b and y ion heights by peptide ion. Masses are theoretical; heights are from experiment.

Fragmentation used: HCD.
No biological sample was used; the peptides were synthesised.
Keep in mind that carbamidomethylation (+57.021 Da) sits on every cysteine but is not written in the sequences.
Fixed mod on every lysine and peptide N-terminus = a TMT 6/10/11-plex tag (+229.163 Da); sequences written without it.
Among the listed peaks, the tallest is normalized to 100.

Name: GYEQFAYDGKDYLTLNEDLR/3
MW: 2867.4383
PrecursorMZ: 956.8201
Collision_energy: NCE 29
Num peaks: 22
175.119 17 y1
288.203 100 y2
403.230 6 y3
579.298 11 b3
707.356 11 b4
809.419 6 b10²⁺
833.454 72 y12²⁺
854.425 11 b5
860.447 6 y7
866.933 39 b11²⁺
925.462 17 b6
948.464 17 b12²⁺
1005.006 11 b13²⁺
1008.018 6 y15²⁺
1055.530 11 b14²⁺
1112.072 6 b15²⁺
1136.595 22 y9
1203.552 39 b8
1233.615 11 b17²⁺
1291.129 72 b18²⁺
1291.634 72 y19²⁺
1347.671 11 b19²⁺

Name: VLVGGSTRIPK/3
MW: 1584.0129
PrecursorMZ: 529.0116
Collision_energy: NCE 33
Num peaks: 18
237.168 11 y2²⁺
329.239 25 b1
376.276 14 y1
422.284 4 y5²⁺
442.323 14 b2
473.328 100 y2
494.311 3 y7²⁺
500.311 51 b8²⁺
522.822 17 y8²⁺
541.391 17 b3
556.853 10 b9²⁺
572.356 22 y9²⁺
586.413 19 y3
598.413 6 b4
605.379 4 b10²⁺
628.898 54 y10²⁺
655.434 9 b5
742.466 11 b6

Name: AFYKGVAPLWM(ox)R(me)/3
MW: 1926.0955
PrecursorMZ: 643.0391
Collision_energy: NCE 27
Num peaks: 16
189.135 39 y1
301.207 21 b1
366.697 2 y5²⁺
448.276 9 b2
484.802 35 b4²⁺
513.313 10 b5²⁺
562.847 60 b6²⁺
598.366 100 b7²⁺
658.889 6 y9²⁺
703.434 34 b9²⁺
732.386 12 y5
740.421 8 y10²⁺
796.474 12 b10²⁺
803.423 7 y6
813.955 10 y11²⁺
869.991 14 b11²⁺